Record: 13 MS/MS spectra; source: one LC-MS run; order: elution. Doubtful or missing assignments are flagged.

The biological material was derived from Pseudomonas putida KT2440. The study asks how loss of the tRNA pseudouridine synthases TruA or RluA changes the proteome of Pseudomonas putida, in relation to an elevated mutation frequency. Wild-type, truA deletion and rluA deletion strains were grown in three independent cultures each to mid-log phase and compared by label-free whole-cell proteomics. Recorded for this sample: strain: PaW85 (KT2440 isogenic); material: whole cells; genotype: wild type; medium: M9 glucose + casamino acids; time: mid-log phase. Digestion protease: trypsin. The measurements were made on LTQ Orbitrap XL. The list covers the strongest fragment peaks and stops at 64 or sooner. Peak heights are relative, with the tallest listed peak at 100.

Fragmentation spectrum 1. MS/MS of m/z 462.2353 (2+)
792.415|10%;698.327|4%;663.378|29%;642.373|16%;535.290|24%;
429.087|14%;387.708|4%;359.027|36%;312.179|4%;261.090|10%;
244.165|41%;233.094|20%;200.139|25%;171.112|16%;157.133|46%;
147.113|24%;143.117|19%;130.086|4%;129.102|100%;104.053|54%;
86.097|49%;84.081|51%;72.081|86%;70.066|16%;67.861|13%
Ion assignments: 147.113 [y1 +K] | 244.165 [y2 +P] | 535.290 [y5 +YGA] | 663.378 [y6 +K] | 792.415 [y7 +E] | 261.090 [b2 +ME] | 129.102 [y1-H2O] | 130.086 [y1-NH3] | 387.708 [y7-H2O++] | 233.094 [a2] | 70.066 [P immonium] | 84.081 [K-NH3 immonium] | 104.053 [M immonium]
Sequence: MEKYGAPK (99%)
Mods: none
Calculated mass: 922.4582 Da
Bond coverage: 5 of 7
Order not fixed by the main ion series: Y4-A6

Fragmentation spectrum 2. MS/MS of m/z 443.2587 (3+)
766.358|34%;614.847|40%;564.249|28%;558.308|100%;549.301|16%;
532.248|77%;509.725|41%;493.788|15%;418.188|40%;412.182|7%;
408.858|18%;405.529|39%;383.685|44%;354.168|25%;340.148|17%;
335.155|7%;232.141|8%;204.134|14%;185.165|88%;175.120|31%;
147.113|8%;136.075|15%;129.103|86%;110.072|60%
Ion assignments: 147.113 [y1 +K] | 204.134 [y2 +G] | 493.788 [y9++] | 558.308 [y10++ +E] | 614.847 [y11++ +L] | 129.103 [y1-H2O] | 549.301 [y10-H2O++] | 185.165 [a2] | 110.072 [H immonium]
Sequence: VLEALRPHAHGK (90%)
Mods: none
Calculated mass: 1326.7521 Da
Bond coverage: 5 of 11
Order not fixed by the main ion series: A4-H10

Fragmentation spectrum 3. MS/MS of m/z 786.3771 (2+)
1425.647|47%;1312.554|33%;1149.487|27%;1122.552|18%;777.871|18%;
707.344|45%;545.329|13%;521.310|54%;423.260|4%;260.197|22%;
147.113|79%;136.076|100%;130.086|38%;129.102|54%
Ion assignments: 147.113 [y1 +K] | 260.197 [y2 +L] | 423.260 [y3 +Y] | 1122.552 [y9] | 707.344 [y11++ +YQ] | 1149.487 [b10] | 1312.554 [b11 +Y] | 1425.647 [b12 +L] | 129.102 [y1-H2O] | 130.086 [y1-NH3] | 136.076 [Y immonium]
Sequence: SAYQNNGREEYLK (90%)
Mods: none
Calculated mass: 1570.7376 Da
Bond coverage: 5 of 12
Order not fixed by the main ion series: S1-A2, Y3-Q4, N5-E10

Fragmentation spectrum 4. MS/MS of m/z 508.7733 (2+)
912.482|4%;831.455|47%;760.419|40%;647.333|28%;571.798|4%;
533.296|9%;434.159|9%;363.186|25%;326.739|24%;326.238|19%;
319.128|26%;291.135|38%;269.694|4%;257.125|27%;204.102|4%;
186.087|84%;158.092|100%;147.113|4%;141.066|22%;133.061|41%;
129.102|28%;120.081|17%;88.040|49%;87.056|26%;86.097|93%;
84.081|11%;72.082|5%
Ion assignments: 147.113 [y1 +K] | 363.186 [y3 +SE] | 533.296 [y5 +GI] | 647.333 [y6 +N] | 760.419 [y7 +L] | 831.455 [y8 +A] | 186.087 [b2 +NA] | 257.125 [b3 +A] | 129.102 [y1-H2O] | 87.056 [a1] | 158.092 [a2] | 84.081 [K-NH3 immonium] | 86.097 [L/I immonium]
Sequence: NAALNGISEK (99%)
Mods: none
Calculated mass: 1015.5298 Da
Bond coverage: 6 of 9
Order not fixed by the main ion series: N1-A2, G6-I7, S8-E9

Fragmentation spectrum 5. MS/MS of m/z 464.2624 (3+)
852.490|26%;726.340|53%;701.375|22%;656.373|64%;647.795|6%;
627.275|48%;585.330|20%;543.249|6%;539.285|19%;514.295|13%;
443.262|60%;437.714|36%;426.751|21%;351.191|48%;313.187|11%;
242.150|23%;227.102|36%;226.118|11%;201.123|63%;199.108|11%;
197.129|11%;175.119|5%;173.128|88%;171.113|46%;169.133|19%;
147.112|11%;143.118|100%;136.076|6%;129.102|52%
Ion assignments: 147.112 [y1 +K] | 443.262 [y4 +PQA] | 514.295 [y5 +A] | 585.330 [y6 +A] | 656.373 [y7 +A] | 852.490 [y9 +PV] | 426.751 [y9++] | 171.113 [b2 +AV] | 242.150 [b3 +A] | 313.187 [b4 +A] | 539.285 [b6 +PE] | 129.102 [y1-H2O] | 201.123 [y2-NH3] | 143.118 [a2] | 169.133 [int PV-CO] | 197.129 [int PV] | 199.108 [int PE-CO] | 226.118 [int PQ] | 227.102 [int PE]
Sequence: AVAAPEPVAAAPQAK (99%)
Mods: none
Calculated mass: 1389.7616 Da
Bond coverage: 9 of 14
Order not fixed by the main ion series: A1-V2, P5-E6, P7-V8, P12-A14

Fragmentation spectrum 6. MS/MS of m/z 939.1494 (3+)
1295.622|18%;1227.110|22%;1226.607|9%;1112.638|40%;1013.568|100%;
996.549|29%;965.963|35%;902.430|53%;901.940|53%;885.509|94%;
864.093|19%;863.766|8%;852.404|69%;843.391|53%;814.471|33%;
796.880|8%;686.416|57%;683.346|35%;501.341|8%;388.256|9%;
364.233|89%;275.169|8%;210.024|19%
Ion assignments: 275.169 [y2 +QK] | 388.256 [y3 +L] | 501.341 [y4 +L] | 686.416 [y6 +GQ] | 814.471 [y7 +Q] | 885.509 [y8 +A] | 1013.568 [y9 +Q] | 1112.638 [y10 +V] | 1226.607 [y22++] | 364.233 [b3 +IIH] | 852.404 [b15++] | 901.940 [b16++ +V] | 965.963 [b17++ +Q] | 996.549 [y9-NH3] | 843.391 [b15-H2O++] | 1227.110 [y22++ iso1]
Sequence: IIHLEQQHEGSESSQVQAQGQLLQK (90%)
Mods: none
Calculated mass: 2814.4260 Da
Bond coverage: 9 of 24
Order not fixed by the main ion series: I1-H3, L4-Q15, G20-Q21, Q24-K25

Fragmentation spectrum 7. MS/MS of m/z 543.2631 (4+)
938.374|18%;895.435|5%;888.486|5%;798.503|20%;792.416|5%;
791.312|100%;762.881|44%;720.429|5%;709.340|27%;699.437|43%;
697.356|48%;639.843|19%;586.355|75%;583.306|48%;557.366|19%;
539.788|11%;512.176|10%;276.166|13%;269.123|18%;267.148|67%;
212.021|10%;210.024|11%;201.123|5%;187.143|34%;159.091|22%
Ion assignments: 276.166 [y2 +TR] | 792.416 [y6] | 539.788 [y9++ +TGK] | 583.306 [y10++ +S] | 639.843 [y11++ +L] | 697.356 [y12++ +D] | 762.881 [y13++ +M] | 159.091 [W immonium]
Sequence: WGSDTVMDLSTGKHIHETR (90%)
Mods: none
Calculated mass: 2169.0273 Da
Bond coverage: 7 of 18
Order not fixed by the main ion series: W1-V6, T11-K13, H14-E17, T18-R19

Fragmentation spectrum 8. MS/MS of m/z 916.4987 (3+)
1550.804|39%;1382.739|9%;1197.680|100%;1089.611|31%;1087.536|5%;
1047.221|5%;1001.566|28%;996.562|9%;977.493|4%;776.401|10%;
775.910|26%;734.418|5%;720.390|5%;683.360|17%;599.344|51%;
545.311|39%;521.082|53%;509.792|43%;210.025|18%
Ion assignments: 1001.566 [y10] | 1197.680 [y12 +PV] | 599.344 [y12++] | 1382.739 [y14 +GQ] | 734.418 [b6] | 509.792 [b9++ +LNG] | 1089.611 [b10 +A] | 545.311 [b10++] | 683.360 [b12++ +FE] | 1550.804 [b14 +GQ] | 775.910 [b14++]
Sequence: RLHLVDLNGAFEGQPVNGEVVTAIAK (60%)

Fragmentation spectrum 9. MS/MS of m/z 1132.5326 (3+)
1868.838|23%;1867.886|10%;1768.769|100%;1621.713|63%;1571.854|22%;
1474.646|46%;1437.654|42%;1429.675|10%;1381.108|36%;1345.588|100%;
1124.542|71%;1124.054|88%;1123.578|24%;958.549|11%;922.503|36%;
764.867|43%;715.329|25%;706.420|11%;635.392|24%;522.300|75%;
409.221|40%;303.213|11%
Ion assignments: 303.213 [y2 +RK] | 1345.588 [y11] | 1474.646 [y12 +E] | 1621.713 [y13 +F] | 1768.769 [y14 +F] | 1867.886 [y15 +V] | 1381.108 [y23++] | 1437.654 [y24++ +L] | 409.221 [b4] | 522.300 [b5 +I] | 635.392 [b6 +L] | 706.420 [b7 +A] | 1429.675 [b13] | 715.329 [b13++] | 764.867 [b14++ +V]
Sequence: VATHILAYEDDSNVVFFEGNYTEYEADRK (90%)
Mods: none
Calculated mass: 3394.5630 Da
Bond coverage: 11 of 28
Order not fixed by the main ion series: V1-H4, Y8-N13, G19-D27, R28-K29

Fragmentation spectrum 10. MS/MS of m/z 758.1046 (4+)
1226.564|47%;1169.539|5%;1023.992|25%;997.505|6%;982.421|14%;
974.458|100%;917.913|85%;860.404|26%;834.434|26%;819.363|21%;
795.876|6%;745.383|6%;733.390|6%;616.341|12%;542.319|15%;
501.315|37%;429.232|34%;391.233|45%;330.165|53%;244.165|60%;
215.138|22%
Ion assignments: 501.315 [y5] | 616.341 [y6 +D] | 745.383 [y7 +E] | 795.876 [y14++] | 860.404 [y15++ +E] | 917.913 [y16++ +D] | 974.458 [y17++ +L] | 1023.992 [y18++ +V] | 819.363 [b8] | 982.421 [b9 +Y]
Sequence: SQQAAEGFYVLDEC[+57.0215]ELRDTAEDGGIVR at M+1 (90%)
Mods: carbamidomethylation on C14
Calculated mass: 3027.3880 Da
Bond coverage: 9 of 26
Order not fixed by the main ion series: S1-F8, C14-A20, G23-R27

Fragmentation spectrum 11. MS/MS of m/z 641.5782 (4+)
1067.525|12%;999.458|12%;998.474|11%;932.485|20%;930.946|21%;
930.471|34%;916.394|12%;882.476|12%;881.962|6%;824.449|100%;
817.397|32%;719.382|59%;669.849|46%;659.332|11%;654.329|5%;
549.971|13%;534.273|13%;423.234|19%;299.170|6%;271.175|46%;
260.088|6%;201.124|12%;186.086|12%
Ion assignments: 654.329 [y6] | 817.397 [y7 +Y] | 930.471 [y8 +L] | 1067.525 [y9 +H] | 534.273 [y9++] | 669.849 [y12++ +SLA] | 719.382 [y13++ +V] | 824.449 [y15++ +PL] | 549.971 [y15+++] | 881.962 [y16++ +D] | 932.485 [y17++ +T] | 186.086 [b3 +AGG] | 299.170 [b4 +L] | 916.394 [b11] | 271.175 [a4] | 201.124 [int LS] | 260.088 [int SGD]
Sequence: AGGLSGDAATDPLVSLAHLYAHAAER (90%)
Mods: none
Calculated mass: 2562.2827 Da
Bond coverage: 11 of 25
Order not fixed by the main ion series: A1-G3, S5-A9, P12-L13, S15-A17, A21-R26

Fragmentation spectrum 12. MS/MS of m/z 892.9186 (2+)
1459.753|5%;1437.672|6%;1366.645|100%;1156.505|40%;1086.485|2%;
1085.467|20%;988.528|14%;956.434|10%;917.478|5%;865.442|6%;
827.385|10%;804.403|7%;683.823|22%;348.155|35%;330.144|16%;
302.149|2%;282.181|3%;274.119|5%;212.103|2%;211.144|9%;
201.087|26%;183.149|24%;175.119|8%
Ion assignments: 175.119 [y1 +R] | 827.385 [y6] | 956.434 [y7 +E] | 1085.467 [y8 +E] | 1156.505 [y9 +A] | 1366.645 [y11 +PI] | 683.823 [y11++] | 1437.672 [y12 +A] | 201.087 [b2 +EA] | 348.155 [b3 +F] | 330.144 [b3-H2O] | 183.149 [int PI-CO] | 211.144 [int PI] | 282.181 [int API]
Sequence: EAFAPIAEEFSMTWR (99%)
Mods: none
Calculated mass: 1783.8240 Da
Bond coverage: 8 of 14
Order not fixed by the main ion series: E1-A2, P5-I6, F10-W14

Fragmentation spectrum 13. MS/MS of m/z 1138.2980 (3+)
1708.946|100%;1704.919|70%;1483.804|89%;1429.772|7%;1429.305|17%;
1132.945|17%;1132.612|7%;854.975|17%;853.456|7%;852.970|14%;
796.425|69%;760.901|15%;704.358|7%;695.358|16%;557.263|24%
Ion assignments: 1483.804 [y12] | 1708.946 [y14 +PK] | 854.975 [y14++] | 557.263 [b5] | 704.358 [b13++] | 760.901 [b14++ +L] | 796.425 [b15++ +A] | 1704.919 [b16 +L] | 852.970 [b16++] | 695.358 [b13-H2O++] | 1132.612 [p-NH3+++] | 1132.945 [p-NH3+++ iso1]
Sequence: RGDLDHILIETSGLALPKPLVQAFQWPEIR (60%)